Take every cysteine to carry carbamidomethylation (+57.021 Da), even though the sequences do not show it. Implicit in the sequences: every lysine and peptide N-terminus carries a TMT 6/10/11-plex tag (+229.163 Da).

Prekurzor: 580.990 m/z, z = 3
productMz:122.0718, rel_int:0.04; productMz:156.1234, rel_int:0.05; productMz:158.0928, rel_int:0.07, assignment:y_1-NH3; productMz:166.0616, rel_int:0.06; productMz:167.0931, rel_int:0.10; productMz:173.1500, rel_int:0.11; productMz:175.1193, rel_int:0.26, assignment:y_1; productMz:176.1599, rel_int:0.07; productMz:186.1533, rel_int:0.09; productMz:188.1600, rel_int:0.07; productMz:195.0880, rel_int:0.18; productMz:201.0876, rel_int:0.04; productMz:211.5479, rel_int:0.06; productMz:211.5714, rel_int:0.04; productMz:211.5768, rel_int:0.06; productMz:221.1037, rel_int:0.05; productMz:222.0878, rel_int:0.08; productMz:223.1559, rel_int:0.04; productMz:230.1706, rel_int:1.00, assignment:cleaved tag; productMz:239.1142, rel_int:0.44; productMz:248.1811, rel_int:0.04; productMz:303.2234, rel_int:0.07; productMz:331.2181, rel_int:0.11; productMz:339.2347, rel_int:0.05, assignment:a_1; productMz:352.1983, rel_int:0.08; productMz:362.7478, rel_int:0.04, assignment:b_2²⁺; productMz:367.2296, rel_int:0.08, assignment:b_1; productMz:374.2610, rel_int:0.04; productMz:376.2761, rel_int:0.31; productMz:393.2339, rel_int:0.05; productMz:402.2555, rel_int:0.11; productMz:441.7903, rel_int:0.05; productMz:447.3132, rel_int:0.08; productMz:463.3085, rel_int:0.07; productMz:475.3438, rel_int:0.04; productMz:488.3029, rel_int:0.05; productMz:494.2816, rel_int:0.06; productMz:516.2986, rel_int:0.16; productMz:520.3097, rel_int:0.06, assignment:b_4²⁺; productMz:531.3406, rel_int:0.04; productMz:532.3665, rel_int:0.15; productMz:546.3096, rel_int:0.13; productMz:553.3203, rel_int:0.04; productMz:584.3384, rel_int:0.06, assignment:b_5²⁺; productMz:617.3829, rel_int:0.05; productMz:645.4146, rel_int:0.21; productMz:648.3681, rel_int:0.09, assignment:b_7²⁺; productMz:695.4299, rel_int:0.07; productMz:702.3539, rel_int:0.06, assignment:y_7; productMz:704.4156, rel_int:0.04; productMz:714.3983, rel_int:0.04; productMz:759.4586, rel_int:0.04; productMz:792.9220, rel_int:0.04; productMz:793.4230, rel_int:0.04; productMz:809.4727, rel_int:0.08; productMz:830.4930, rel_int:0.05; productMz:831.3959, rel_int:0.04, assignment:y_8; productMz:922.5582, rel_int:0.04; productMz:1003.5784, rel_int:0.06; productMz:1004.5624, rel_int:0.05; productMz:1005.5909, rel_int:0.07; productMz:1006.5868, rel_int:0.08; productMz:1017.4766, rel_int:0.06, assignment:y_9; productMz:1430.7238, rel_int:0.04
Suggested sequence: HKWEQAGAAER (highly likely)
Theoretical neutral mass: 1739.9473 Da | Intensity explained: 31% | Cleavages seen: 7 of 10 | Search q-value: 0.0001 | Precursor neutral mass: 1739.948 Da | Residues whose order the peaks leave open: A6-G7, A8-E10

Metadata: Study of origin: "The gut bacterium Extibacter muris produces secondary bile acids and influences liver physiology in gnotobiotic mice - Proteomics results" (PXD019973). Origin (species): Mus musculus. Experimental condition: material: liver. Protease for the digest: trypsin. Spectra from Q Exactive HF.